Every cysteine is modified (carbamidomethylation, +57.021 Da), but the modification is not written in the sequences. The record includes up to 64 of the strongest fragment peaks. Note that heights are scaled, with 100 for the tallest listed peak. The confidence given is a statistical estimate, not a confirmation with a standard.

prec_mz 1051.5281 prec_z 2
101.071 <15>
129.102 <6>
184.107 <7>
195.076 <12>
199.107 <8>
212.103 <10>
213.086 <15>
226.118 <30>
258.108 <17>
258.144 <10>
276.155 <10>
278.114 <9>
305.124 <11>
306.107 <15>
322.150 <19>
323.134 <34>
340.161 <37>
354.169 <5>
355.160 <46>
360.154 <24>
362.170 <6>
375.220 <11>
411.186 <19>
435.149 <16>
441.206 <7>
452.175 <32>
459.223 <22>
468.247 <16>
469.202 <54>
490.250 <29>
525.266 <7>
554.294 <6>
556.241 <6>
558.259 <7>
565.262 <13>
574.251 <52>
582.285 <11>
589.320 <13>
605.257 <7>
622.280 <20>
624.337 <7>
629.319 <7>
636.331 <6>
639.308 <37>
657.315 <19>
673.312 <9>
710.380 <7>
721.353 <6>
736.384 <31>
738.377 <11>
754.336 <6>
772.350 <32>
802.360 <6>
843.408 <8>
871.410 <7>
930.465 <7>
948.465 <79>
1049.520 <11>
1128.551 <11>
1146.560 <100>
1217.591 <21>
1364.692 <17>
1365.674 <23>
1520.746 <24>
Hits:
1) NPQELGVFAPTPDFVDVEK (confidence 99%)
Calculated monoisotopic mass: 2101.0368 Da | Precursor mass error: +2.3 ppm | Intensity explained: 83% | Bonds covered: 15 of 18 | Observed mass: 2101.042 Da | Stretches of unproven order: N1-P2, P12-D13, E18-K19
Assigned peaks: 276.16 [y2] | 375.22 [y3] | 490.25 [y4] | 589.32 [y5] | 736.38 [y6] | 948.47 [y8] | 1049.52 [y9] | 525.27 [y9^2] | 1146.56 [y10] | 1217.59 [y11] | 1364.69 [y12] | 1520.75 [y14] | 212.10 [b2] | 340.16 [b3] | 469.20 [b4] | 582.29 [b5] | 639.31 [b6] | 738.38 [b7] | 129.10 [y1-H2O] | 258.14 [y2-H2O] | 930.47 [y8-H2O] | 1128.55 [y10-H2O] | 195.08 [b2-NH3] | 322.15 [b3-H2O] | 323.13 [b3-NH3] | 452.18 [b4-NH3] | 565.26 [b5-NH3] | 622.28 [b6-NH3] | 721.35 [b7-NH3] | 184.11 [a2] | 441.21 [a4] | 554.29 [a5] | 710.38 [a7] | 199.11 [int(PT)] | 213.09 [int(PD)] | 226.12 [int(PQ)] | 258.11 [int(QE)] | 355.16 [int(PQE)] | 360.15 [int(PDF)] | 362.17 [int(DFV)] | 411.19 [int(PTPD)] | 459.22 [int(PDFV)] | 468.25 [int(PQEL)] | 574.25 [int(PDFVD)] | 624.34 [int(PQELGV)] | 101.07 [immonium Q]

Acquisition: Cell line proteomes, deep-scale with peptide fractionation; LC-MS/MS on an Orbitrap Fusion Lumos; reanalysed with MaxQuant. Proteolysis: trypsin. What were the spectra measured on? Orbitrap Fusion Lumos.